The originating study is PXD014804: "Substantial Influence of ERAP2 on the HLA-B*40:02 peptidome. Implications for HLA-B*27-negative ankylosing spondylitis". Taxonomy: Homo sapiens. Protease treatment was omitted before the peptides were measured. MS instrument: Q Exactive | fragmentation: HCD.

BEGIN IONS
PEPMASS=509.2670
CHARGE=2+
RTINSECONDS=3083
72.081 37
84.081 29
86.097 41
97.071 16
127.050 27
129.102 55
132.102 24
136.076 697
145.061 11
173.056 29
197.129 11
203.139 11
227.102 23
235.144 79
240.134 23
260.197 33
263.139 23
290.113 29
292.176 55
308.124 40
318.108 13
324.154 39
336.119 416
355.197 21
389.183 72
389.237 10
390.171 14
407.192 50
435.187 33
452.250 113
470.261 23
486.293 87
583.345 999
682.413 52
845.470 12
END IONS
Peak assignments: 583.345 [y(5)], 136.076 [imm(Y)], 336.119 [b(3)], 452.250 [PPEK internal], 486.293 [y(4)], 235.144 [YV-CO internal], 292.176 [y(5)++], 682.413 [y(6)], 407.192 [a(4)], 86.097 [imm(L/I)], 308.124 [a(3)], 324.154 [PPE internal], 72.081 [imm(V)], 435.187 [b(4)], 260.197 [y(2)], 173.056 [b(2)], 84.081 [imm(K-NH3)], 132.102 [y(1)], 227.102 [PE internal], 263.139 [YV internal], 355.197 [PEK internal], 318.108 [b(3)-H2O], 845.470 [y(7)], 197.129 [VP internal], 145.061 [a(2)], 389.237 [y(3)]
Candidates:
* GDYVPPEKL [99%]
Mods: none; Chemical formula: C47H72N10O15; Calculated mass: 1016.5179 Da; Share of listed intensity explained: 92%; Backbone bonds with an ion: 7 of 8; Protein: Pescadillo homolog (PES1, O00541); Taxon: Homo sapiens; Observed mass: 1016.519 Da; Order taken from the database: G1-D2